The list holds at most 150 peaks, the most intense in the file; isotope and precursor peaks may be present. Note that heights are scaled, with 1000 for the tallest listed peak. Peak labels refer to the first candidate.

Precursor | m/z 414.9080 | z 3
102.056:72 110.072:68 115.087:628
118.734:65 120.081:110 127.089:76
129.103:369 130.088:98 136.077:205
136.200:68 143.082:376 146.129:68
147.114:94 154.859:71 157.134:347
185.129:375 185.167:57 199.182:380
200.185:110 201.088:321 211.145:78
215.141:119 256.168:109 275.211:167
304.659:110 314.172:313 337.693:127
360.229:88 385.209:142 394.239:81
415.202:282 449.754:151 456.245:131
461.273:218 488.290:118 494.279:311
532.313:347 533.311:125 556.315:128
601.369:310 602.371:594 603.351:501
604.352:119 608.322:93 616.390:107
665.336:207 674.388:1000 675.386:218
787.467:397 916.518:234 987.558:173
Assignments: 102.056 (immonium E) | 115.087 (a2) | 129.103 (y1-H2O) | 130.088 (y1-NH3) | 143.082 (b2) | 147.114 (y1) | 157.134 (int. AL-CO) | 185.129 (int. AL) | 201.088 (int. AE) | 256.168 (b3) | 275.211 (y2) | 314.172 (int. LAE) | 337.693 (y7 2+) | 385.209 (int. ALAE) | 394.239 (y8 2+) | 449.754 (y9-H2O 2+) | 456.245 (b5) | 461.273 (y4) | 494.279 (y10 2+) | 532.313 (y5) | 603.351 (y6) | 604.352 (y6 isotope) | 674.388 (y7) | 675.386 (y7 isotope) | 787.467 (y8) | 916.518 (y9) | 987.558 (y10)
Candidates, best first: {"AALAEIAAAGEKK": "near certain, 99%"}
Molecular formula: C54H95N15O18 | Explained intensity: 67% | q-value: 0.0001 | Protein: Endonuclease, Uma2 family (Restriction endonuclease fold) (SAMN02745219_01528, A0A1M6FRU1) | Measured neutral mass: 1241.702 Da | Residues whose order the peaks leave open: G10-E11

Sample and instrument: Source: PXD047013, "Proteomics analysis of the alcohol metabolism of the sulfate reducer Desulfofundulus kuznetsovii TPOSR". Sample from Desulfofundulus sp. TPOSR. Experimental condition: strain: TPOSR (DSM 110707); genome: GCF_011393055.1; material: cells; treatment: lactate (20 mM) as electron donor; time: mid-exponential phase. Enzyme: trypsin. MS instrument: Orbitrap Exploris 480 | fragmentation: HCD.